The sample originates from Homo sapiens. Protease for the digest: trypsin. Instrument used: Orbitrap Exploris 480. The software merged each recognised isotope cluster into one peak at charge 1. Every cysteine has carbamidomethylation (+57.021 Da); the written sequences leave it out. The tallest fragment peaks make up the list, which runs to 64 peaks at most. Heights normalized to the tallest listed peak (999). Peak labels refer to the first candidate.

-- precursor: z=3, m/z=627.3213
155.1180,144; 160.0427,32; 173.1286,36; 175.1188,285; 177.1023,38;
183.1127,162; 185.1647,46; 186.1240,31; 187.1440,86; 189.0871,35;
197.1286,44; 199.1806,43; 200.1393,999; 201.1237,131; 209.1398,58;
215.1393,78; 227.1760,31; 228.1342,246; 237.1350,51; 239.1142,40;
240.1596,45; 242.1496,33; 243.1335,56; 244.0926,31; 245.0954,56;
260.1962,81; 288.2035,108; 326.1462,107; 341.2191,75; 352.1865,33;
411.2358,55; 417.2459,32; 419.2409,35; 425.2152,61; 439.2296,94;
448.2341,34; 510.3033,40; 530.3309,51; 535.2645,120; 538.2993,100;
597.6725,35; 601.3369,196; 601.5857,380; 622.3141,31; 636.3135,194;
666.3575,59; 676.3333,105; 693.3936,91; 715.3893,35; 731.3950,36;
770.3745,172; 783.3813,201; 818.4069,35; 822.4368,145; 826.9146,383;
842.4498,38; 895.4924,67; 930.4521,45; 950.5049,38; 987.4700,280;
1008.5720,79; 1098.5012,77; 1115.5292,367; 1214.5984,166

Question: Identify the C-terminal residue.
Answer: That is arginine (R).

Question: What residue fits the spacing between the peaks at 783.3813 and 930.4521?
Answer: Difference 147.0708, in line with phenylalanine (F) (residue mass 147.0684).

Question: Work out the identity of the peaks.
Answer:
* 200.1393 = a2
* 826.9146 = y14 2+
* 1115.5292 = y9
* 175.1188 = y1
* 987.4700 = y8
* 228.1342 = b2
* 783.3813 = y6
* 636.3135 = y5
* 770.3745 = y13 2+
* 1214.5984 = y10
* 183.1127 = internal LS-H2O
* 201.1237 = internal LS
* 535.2645 = y4
* 288.2035 = y2
* 326.1462 = internal STH
* 676.3333 = y11 2+
* 439.2296 = internal LSTH
* 1098.5012 = y9-NH3
* 341.2191 = b3
* 425.2152 = internal STHV
* 666.3575 = b6
* 209.1398 = internal HV-CO
* 237.1350 = internal HV
* 930.4521 = y7
* 199.1806 = internal LL-CO
* 239.1142 = internal TH
* 950.5049 = b9
* 173.1286 = internal LS-CO
* 818.4069 = y14-NH3 2+
* 189.0871 = internal ST
* 448.2341 = y3
* 227.1760 = internal LL

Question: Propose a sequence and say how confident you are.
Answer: {"NLLSTHVQGFFTSCLR": "very strong"}